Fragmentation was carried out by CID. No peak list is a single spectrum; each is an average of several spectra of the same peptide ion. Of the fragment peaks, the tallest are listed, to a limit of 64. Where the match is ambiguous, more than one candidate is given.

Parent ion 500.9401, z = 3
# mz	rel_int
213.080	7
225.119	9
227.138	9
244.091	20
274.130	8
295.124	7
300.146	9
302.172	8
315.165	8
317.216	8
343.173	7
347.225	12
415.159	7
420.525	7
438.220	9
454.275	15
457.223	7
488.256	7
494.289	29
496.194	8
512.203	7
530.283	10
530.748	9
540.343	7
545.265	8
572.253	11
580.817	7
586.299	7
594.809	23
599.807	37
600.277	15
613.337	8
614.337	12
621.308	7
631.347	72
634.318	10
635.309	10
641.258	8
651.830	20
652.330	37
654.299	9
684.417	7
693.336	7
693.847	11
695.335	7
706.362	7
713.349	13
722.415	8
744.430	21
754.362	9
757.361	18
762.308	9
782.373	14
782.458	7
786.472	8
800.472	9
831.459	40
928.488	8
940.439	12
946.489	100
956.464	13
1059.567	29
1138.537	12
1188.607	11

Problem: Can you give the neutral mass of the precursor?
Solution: With 1.00728 as the proton mass, (m/z − 1.00728) × 3 = 1499.798 Da.

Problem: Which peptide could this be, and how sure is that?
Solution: VVNELDSIHFSIK
How sure: 99%

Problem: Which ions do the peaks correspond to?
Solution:
347.225	y_3
494.289	y_4
631.347	y_5
744.430	y_6
831.459	y_7
946.489	y_8
1059.567	y_9
530.283	y_9²⁺
1188.607	y_10
594.809	y_10²⁺
651.830	y_11²⁺
757.361	b_7
621.308	b_11²⁺
613.337	y_5-H2O
586.299	y_10-NH3²⁺
244.091	int. NE

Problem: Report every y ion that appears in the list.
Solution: y3, y4, y5, y6, y7, y8, y9, y10 and y11.

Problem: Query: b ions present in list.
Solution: b7 and b11.

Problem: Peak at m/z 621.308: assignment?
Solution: The identity of the m/z 621.308 peak is b_11²⁺: the first 11 residues (VVNELDSIHFS), charge 2+.